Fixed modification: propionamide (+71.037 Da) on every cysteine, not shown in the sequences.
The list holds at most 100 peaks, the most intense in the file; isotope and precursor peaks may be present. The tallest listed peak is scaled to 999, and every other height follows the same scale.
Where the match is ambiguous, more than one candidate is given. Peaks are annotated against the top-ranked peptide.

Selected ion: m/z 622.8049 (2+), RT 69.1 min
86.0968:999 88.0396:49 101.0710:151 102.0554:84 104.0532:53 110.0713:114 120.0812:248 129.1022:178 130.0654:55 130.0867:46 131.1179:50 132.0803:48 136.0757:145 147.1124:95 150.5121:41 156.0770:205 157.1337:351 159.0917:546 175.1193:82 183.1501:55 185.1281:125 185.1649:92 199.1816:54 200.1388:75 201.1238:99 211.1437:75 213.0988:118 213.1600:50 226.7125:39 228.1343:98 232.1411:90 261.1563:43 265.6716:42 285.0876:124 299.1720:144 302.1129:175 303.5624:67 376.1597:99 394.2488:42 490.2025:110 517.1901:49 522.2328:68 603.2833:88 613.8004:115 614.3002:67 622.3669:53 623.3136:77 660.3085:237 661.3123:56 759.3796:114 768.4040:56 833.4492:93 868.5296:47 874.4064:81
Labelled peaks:
mz,ion
156.0770,y1 +H
213.0988,y2 +G
376.1597,y3 +Y
490.2025,y4 +N
603.2833,y5 +L
660.3085,y6 +G
759.3796,y7 +V
874.4064,y8 +D
185.1281,b2 +AL
522.2328,y9-NH3²⁺
157.1337,a2
613.8004,prec-H2O²⁺
200.1388,internal LN-CO
228.1343,internal LN
302.1129,internal WD
86.0968,L/I immonium
88.0396,D immonium
110.0713,H immonium
136.0757,Y immonium
159.0917,W immonium
614.3002,prec-H2O²⁺ M+1
661.3123,y6 M+1
Matches:
- ALWDVGLNYGH (prob. 0.99)
Modified residues: none | Monoisotopic mass: 1243.5986 Da | Backbone bonds with an ion: 9 of 10 | Species: Bos taurus | Precursor neutral mass: 1243.595 Da | Termini: one end was not made by the enzyme

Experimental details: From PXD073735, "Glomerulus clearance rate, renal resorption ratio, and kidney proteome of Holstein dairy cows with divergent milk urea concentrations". Origin (species): Bos taurus. Experimental condition: strain: German Holstein; material: kidney cortex and medulla; medium: total mixed ration, 15% crude protein. The peptides come from proteins digested with trypsin. MS/MS acquired on Q Exactive HF.